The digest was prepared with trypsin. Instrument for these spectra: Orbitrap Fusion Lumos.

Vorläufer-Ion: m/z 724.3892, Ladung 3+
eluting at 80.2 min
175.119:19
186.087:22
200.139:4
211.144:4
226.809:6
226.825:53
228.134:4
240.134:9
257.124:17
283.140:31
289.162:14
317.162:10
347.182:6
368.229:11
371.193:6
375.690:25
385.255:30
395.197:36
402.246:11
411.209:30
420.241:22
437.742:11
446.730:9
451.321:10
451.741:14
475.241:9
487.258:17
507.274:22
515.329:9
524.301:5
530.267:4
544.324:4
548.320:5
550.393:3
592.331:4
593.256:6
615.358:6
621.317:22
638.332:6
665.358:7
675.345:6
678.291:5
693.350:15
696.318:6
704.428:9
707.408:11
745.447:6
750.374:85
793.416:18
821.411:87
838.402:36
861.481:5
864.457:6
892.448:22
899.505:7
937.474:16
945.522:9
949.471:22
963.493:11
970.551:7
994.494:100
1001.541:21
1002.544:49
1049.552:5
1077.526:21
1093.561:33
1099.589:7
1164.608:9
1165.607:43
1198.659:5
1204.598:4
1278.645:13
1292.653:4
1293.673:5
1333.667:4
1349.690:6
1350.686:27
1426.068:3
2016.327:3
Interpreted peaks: {"175.119": "y1", "544.324": "y5", "615.358": "y6", "899.505": "y9", "970.551": "y10", "1099.589": "y11", "1198.659": "y12", "395.197": "b4++", "451.741": "b5++", "487.258": "b6++", "515.329": "a2"}
Match: [+304.2071]-HTMDIAVEAGNLAQAIGR
Assignment confidence: very likely, 90%
Runners-up: -
Chemical formula: C86[13C]7H156N26[15N]2O29S
Mass error: -1.5 ppm
Matched intensity: 10%
Bond coverage: 9 of 17
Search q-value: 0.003
Measured neutral mass: 2170.146 Da
Order not shown by the fragments: H1-D4, G10-L12, Q14-G17